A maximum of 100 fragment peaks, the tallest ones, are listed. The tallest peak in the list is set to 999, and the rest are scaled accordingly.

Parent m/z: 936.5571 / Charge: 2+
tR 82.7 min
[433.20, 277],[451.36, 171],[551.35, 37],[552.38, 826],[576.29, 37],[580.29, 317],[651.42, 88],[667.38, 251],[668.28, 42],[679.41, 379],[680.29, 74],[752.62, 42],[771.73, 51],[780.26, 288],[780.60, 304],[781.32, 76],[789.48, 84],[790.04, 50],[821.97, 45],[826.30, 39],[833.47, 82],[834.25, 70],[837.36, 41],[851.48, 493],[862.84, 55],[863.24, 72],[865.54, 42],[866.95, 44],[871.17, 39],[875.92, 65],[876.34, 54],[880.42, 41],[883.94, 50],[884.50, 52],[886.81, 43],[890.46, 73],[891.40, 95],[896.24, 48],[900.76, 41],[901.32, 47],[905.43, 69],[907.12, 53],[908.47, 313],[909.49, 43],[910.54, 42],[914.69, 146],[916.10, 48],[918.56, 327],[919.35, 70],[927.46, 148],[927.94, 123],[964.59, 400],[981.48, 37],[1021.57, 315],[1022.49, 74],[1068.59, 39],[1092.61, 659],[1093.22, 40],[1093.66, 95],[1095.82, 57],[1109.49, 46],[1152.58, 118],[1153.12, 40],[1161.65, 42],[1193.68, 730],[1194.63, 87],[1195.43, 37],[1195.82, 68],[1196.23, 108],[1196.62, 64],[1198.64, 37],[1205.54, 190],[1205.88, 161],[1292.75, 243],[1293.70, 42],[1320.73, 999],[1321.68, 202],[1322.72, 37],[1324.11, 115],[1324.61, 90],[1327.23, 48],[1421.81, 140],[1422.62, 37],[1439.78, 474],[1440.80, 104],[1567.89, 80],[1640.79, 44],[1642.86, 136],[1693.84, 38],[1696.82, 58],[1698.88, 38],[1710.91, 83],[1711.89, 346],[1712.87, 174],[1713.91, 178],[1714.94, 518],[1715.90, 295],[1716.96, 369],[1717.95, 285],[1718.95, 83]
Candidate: [TMTpro]-QFVTALQLDTK[TMTpro] - 99%
Molecular formula: C73[13C]14H144N16[15N]4O24 | Calculated monoisotopic mass: 1871.1013 Da | Explained intensity: 56% | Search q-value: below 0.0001 | Measured neutral mass: 1871.100 Da | Stretches of unproven order: none
Fragment annotation: b1 433.20; y1 451.36; y2 552.38; b2 580.29; a3 651.42; y3 667.38; y3 isotope 668.28; b3 679.41; b3 isotope 680.29; y4 780.60; b5-H2O 833.47; b5 851.48; y5-H2O 890.46; y5-NH3 891.40; y5 908.47; y5 isotope 909.49; precursor-H2O++ 927.46; b6 964.59; y6 1021.57; y6 isotope 1022.49; y7 1092.61; y8 1193.68; y8 isotope 1194.63; y9 1292.75; y9 isotope 1293.70; b9 1320.73; b9 isotope 1321.68; b10 1421.81; b10 isotope 1422.62; y10 1439.78; y10 isotope 1440.80

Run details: Species sampled: Streptomyces formicae. The sample: material: whole-cell biomass; medium: SFM agar; time: 5 days growth. The sample was digested using trypsin. Acquisition: CID on Orbitrap Eclipse. Fragment masses are of low resolution, good to about 0.5 m/z.